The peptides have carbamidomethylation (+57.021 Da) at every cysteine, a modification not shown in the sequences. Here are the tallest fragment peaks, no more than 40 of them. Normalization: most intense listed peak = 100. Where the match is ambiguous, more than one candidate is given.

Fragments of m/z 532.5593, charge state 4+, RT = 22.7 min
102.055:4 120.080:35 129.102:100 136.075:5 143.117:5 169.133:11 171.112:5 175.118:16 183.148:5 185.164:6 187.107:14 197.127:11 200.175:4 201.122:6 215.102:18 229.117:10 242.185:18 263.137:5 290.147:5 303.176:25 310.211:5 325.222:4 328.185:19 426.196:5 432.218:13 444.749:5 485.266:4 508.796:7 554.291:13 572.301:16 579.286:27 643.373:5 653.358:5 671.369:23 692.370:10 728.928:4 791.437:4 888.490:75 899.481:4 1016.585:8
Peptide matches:
1. KVADASVLDVLKPVIFEQR | confident
Calculated mass: 2126.2099 Da; Share of listed intensity explained: 78%; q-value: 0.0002; Precursor neutral mass: 2126.208 Da; Order taken from the database: K1-A5, L8-D9, V10-L11
Peak identities:
  102.055 immonium E
  120.080 immonium F
  143.117 int VA-CO
  169.133 int PV-CO
  171.112 int VA
  175.118 y1
  187.107 int SV
  197.127 int PV
  200.175 a2
  201.122 int LD-CO
  215.102 int DV
  229.117 int LD
  242.185 int LK
  290.147 y4++
  303.176 y2
  310.211 int PVI
  325.222 int KPV
  328.185 int VLD
  432.218 y3
  444.749 y7++
  485.266 b5
  508.796 y8++
  554.291 b6-H2O
  572.301 b6
  579.286 y4
  643.373 a7
  653.358 b7-H2O
  671.369 b7
  692.370 y5
  728.928 y12++
  791.437 y6
  888.490 y7
  899.481 b9
  1016.585 y8

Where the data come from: Protein cleavage by trypsin. The measurements used Q Exactive HF as the mass spectrometer and HCD for fragmentation.